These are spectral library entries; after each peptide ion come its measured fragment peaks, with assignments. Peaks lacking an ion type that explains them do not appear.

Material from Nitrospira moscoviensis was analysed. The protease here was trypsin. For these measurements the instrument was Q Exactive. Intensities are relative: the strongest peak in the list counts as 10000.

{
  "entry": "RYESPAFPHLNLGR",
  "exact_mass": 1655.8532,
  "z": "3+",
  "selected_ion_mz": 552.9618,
  "peaks": [[120.08,10000,"Imm-F"],[136.08,2595,"Imm-Y"],[175.12,3457,"y1"],[355.21,1587,"y6++"],[403.74,914,"y7++"],[459.27,1335,"y4"],[536.25,1371,"b4"],[572.35,4585,"y5"],[676.34,1910,"a6"],[704.34,3293,"b6"],[709.41,2079,"y6"],[806.47,2354,"y7"],[823.41,3308,"a7"],[851.41,2021,"b7"]]
}
Estimated confidence: 0.99

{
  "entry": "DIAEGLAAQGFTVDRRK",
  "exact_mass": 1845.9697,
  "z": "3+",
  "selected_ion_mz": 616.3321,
  "peaks": [[129.10,2529,"y1-H2O"],[130.09,311,"y1-NH3"],[143.12,343,"int(GL-CO)"],[147.11,461,"y1"],[157.13,271,"int(IA-CO)"],[159.08,399,"int(EG-CO)"],[171.11,501,"int(GL)"],[173.09,601,"int(AE-CO)"],[185.13,262,"int(IA)"],[187.07,482,"int(EG)"],[201.09,856,"int(AE)"],[201.12,10000,"a2"],[229.12,2798,"b2"],[242.15,323,"int(GLA)"],[258.11,781,"int(AEG)"],[282.15,226,"b3-H2O"],[300.16,793,"b3"],[303.21,381,"y2"],[313.21,414,"int(RR)"],[442.29,239,"y3-NH3"],[459.32,1332,"y3"],[580.82,238,"y10-NH3++"],[589.33,229,"y10++"],[624.84,770,"y11++"],[701.39,455,"y13-NH3++"],[709.90,1842,"y13++"],[765.42,242,"y14-H2O++"],[765.92,272,"y14-H2O++ iso1"],[800.93,334,"y15-H2O++"],[809.94,2100,"y15++"],[961.52,406,"y8-NH3"]]
}
Estimated confidence: 0.99

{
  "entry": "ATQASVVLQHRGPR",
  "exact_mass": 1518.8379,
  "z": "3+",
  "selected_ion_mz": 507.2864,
  "peaks": [[110.07,4053,"Imm-H"],[112.09,673,"Imm-R-NH3"],[145.10,1642,"a2"],[155.08,1550,"b2-H2O"],[157.11,955,"y1-H2O"],[158.09,858,"y1-NH3"],[173.09,950,"b2"],[175.12,4548,"y1"],[255.15,1183,"y2-NH3"],[272.17,10000,"y2"],[329.19,727,"y3"],[531.32,720,"y9++"],[566.33,740,"y10-NH3++"],[574.83,2140,"y10++"],[610.36,2487,"y11++"],[674.38,1091,"y12++"]]
}
Estimated confidence: 0.99